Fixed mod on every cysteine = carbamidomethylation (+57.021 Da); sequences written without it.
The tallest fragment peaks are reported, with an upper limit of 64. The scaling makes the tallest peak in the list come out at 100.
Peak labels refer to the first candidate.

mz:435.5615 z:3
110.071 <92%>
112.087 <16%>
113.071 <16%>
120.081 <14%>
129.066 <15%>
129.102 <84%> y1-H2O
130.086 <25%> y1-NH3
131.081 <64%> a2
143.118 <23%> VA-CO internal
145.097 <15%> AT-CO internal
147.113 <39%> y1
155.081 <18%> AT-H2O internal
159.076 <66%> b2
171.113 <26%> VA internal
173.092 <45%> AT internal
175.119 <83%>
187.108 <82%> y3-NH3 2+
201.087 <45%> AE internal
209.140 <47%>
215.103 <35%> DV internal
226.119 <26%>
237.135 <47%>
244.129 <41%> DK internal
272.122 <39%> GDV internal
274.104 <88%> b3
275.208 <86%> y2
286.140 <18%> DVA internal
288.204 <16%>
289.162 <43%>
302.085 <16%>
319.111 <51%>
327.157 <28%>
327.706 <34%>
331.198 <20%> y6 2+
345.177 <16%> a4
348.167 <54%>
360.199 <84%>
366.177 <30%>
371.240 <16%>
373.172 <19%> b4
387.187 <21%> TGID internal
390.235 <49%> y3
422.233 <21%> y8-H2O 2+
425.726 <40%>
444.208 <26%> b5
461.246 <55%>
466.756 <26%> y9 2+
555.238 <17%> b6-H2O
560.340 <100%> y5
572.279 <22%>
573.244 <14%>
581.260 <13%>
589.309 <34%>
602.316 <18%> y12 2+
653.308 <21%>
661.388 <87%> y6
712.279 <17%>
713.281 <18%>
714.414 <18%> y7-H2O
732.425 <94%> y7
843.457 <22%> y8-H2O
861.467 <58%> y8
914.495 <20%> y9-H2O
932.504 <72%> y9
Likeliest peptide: TGDVAEATGIDKK - near certain
Modifications: none
Formula: C54H93N15O22
Cleavages seen: 11 of 12
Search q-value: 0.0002
Residues the ladder does not order: G9-I10

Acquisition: The protease used was trypsin. Instrument: Orbitrap Exploris 480 (fragmentation by HCD).